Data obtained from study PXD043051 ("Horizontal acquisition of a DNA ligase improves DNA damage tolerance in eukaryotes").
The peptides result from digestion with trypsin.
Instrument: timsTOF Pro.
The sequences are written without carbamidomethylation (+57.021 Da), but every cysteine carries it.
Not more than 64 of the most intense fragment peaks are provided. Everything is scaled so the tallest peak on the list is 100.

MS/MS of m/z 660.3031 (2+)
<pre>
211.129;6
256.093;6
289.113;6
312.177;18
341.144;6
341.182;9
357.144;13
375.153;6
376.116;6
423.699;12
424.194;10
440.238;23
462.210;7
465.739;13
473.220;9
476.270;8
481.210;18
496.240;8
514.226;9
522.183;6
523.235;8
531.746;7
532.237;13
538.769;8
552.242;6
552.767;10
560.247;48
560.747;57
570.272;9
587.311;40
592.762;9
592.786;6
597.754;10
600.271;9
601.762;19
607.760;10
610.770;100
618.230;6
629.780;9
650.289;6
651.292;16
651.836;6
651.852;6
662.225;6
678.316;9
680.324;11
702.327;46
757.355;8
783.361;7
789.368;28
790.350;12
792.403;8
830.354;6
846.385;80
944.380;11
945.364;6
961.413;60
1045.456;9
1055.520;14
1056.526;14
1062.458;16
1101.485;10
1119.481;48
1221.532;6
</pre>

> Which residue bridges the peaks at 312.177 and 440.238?
A gap of 128.061 fits glutamine (Q), residue mass 128.059.

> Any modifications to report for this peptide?
No, none to report.

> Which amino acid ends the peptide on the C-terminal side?
Arginine (R).

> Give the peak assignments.
312.177 y2 | 341.182 b4-18 | 375.153 int. TGTD | 423.699 y7^2+ | 440.238 y3 | 481.210 y8^2+ | 560.247 y10^2+ | 560.747 y10^2+ isotope | 570.272 y4-17 | 587.311 y4 | 600.271 b7-18 | 601.762 y11-18^2+ | 610.770 y11^2+ | 651.292 parent-18^2+ | 702.327 y5 | 789.368 y6 | 846.385 y7 | 944.380 y8-17 | 961.413 y8 | 1062.458 y9 | 1101.485 y10-18 | 1119.481 y10

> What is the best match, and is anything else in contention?
VTGTDGSDFQHR [almost certain]

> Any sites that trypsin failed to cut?
Count: 0.

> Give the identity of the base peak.
mz=610.770; ion=y11^2+; description=the last 11 residues (TGTDGSDFQHR), charge 2+

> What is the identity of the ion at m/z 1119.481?
m/z 1119.481 is labelled y10, which refers to the last 10 residues (GTDGSDFQHR), charge 1+.